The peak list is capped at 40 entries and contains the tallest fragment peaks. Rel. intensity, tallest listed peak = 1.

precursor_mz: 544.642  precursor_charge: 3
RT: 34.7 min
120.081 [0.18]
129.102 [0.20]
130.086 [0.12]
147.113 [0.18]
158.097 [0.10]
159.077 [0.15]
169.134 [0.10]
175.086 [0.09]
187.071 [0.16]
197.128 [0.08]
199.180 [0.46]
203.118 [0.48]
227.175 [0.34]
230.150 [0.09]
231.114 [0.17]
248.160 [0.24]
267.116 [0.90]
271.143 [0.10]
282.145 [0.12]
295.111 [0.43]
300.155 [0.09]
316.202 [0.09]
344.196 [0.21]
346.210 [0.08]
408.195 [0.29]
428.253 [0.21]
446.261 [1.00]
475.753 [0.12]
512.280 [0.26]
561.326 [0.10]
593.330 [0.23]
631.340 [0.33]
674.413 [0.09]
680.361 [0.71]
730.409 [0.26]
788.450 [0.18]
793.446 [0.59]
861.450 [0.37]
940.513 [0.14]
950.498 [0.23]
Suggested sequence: KEMRILMVGLDAAGK (80%) or KQMRILMVGLDAAGK as its M+1 isotope (10%)
The evidence is split between these peptides.
Observed mass: 1630.904 Da
Peak annotations for the first candidate:
129.102: y1-H2O
130.086: y1-NH3
147.113: y1
230.150: a2
346.210: y4
631.340: y7
730.409: y8
861.450: y9
Likely co-fragmented peptide: M[Oxidation]FLSFPTTK [z=2] - y2 248.160, b2 295.111, b3 408.195, y4 446.261, y5 593.330, y6 680.361, y7 793.446, y8 940.513

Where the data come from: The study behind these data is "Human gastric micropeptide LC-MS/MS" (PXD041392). The sample comes from Homo sapiens. The sample: extract: 3-10 kDa ultrafiltration fraction. Enzyme: trypsin. Setup: Orbitrap Fusion Lumos, HCD.